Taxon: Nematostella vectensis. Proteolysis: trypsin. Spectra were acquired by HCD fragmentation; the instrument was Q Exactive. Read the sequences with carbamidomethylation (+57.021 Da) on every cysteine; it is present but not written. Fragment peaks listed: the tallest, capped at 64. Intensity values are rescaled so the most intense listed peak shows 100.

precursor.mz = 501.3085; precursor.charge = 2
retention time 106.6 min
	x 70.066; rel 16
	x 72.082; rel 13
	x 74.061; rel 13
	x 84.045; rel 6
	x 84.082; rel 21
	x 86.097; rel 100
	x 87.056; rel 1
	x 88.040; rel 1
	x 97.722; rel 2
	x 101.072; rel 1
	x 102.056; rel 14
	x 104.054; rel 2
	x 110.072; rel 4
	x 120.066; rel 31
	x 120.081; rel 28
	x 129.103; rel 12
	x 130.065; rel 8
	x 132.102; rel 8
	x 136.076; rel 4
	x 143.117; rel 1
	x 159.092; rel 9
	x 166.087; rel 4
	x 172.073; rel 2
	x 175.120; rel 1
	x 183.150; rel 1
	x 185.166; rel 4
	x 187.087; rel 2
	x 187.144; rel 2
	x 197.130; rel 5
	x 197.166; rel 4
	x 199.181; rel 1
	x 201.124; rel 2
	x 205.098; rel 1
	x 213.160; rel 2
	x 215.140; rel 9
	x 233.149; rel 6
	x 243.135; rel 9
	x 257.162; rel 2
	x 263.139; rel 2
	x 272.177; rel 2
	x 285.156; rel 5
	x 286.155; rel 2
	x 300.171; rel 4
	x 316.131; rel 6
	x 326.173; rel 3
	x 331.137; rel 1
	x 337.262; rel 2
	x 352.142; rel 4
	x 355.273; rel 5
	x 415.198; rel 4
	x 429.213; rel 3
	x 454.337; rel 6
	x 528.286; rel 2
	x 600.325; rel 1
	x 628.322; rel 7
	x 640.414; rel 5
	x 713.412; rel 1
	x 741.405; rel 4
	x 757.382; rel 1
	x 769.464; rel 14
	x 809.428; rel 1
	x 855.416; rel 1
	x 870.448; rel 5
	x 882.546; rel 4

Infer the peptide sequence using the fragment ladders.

The precursor is at m/z 501.3085, its charge is 2+, and its neutral mass is 1000.602 Da.

b series from the N-terminal end, starting value H+ (1.007):
b? 355.273: +354.266 = an unassigned stretch
b? 454.337: +99.064 = V
b? 640.414: +186.077 = W
b? 769.464: +129.050 = E
b? 882.546: +113.082 = L/I
MH+ less water exceeds the last b ion by 101.05, corresponding to T

Sequence with mass gaps: <gap 354.266>VWELT. Any L could be I.

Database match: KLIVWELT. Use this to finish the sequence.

354.266 Da is KLI, whose residues add up to 354.263.
Its calculated mass is 1000.596 Da, and the precursor gives 1000.602.

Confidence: fairly confident, 95%
Peaks accounted for: {"72.082": "immonium V", "74.061": "immonium T", "84.045": "immonium E-H2O", "84.082": "immonium K-NH3", "86.097": "immonium L/I", "102.056": "y1-H2O", "120.066": "y1", "159.092": "immonium W", "185.166": "int(IV-CO)", "213.160": "int(IV)", "215.140": "y2-H2O", "233.149": "y2", "243.135": "int(EL)", "286.155": "int(VW)", "316.131": "int(WE)", "337.262": "b3-H2O", "355.273": "b3", "415.198": "int(VWE)", "429.213": "int(WEL)", "454.337": "b4", "528.286": "int(IVWE)", "640.414": "b5", "769.464": "b6", "882.546": "b7"}